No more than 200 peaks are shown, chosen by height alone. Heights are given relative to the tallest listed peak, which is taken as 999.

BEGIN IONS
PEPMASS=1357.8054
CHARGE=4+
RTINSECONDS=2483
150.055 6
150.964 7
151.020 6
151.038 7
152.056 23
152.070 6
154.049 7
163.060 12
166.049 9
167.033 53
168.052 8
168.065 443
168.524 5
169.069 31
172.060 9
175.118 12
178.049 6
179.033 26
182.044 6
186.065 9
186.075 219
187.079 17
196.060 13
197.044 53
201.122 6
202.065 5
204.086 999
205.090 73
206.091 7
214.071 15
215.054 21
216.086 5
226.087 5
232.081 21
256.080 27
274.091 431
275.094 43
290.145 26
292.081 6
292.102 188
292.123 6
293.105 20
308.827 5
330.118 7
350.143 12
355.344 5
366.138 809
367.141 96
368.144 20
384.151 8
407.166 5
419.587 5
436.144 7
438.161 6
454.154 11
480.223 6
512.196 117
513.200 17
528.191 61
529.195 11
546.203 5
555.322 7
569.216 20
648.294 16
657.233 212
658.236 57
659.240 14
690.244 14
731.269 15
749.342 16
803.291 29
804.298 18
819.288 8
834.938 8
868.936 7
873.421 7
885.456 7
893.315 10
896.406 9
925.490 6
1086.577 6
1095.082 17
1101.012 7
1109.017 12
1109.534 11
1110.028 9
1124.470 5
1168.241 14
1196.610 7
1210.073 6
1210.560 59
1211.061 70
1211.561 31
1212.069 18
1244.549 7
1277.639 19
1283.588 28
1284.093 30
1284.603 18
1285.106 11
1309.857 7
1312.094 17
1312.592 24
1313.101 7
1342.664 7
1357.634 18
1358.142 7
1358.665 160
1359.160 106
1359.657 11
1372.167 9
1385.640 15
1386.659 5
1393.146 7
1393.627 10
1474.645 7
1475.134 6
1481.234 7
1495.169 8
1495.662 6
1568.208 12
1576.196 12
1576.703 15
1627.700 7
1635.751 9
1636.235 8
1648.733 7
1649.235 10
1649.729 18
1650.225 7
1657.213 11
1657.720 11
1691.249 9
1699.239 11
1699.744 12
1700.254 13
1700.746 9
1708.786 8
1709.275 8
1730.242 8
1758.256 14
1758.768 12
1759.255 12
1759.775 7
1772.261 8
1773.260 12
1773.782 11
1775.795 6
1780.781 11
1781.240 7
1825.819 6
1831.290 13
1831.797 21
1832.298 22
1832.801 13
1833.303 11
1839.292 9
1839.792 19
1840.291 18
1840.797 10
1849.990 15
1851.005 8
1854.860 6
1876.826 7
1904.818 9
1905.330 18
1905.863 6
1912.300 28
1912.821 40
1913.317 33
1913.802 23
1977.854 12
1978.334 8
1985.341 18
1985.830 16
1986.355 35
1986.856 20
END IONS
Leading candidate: not identified
Neutral mass: 5427.192 Da

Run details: Proteins were cut into peptides with trypsin. Fragmentation: HCD.